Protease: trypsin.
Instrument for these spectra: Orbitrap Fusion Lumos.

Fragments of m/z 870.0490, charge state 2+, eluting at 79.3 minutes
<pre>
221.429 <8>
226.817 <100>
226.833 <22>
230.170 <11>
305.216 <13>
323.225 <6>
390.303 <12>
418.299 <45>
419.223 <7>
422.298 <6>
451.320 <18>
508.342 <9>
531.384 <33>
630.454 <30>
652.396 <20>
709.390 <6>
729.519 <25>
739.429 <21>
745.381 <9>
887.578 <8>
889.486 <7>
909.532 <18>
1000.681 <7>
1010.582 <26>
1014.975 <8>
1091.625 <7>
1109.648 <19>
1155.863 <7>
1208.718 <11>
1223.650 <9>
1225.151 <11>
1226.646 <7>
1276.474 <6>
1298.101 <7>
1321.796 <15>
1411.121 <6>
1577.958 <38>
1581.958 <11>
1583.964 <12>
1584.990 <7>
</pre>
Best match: (+304.21)-LIVVTGLSGSGK(+304.21) (very strong)
Formula: C66[13C]14H141N15[15N]4O22
Monoisotopic mass: 1738.0850 Da
Bonds covered: 9 of 11
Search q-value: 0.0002
Observed mass: 1738.083 Da
Order not fixed by the main ion series: G6-L7, G9-S10
Peak labels: 451.320: y1; 508.342: y2; 652.396: y4; 739.429: y5; 909.532: y7; 1010.582: y8; 1109.648: y9; 1208.718: y10; 1321.796: y11; 418.299: b1; 531.384: b2; 630.454: b3; 729.519: b4; 1000.681: b7; 390.303: a1; 305.216: tag ion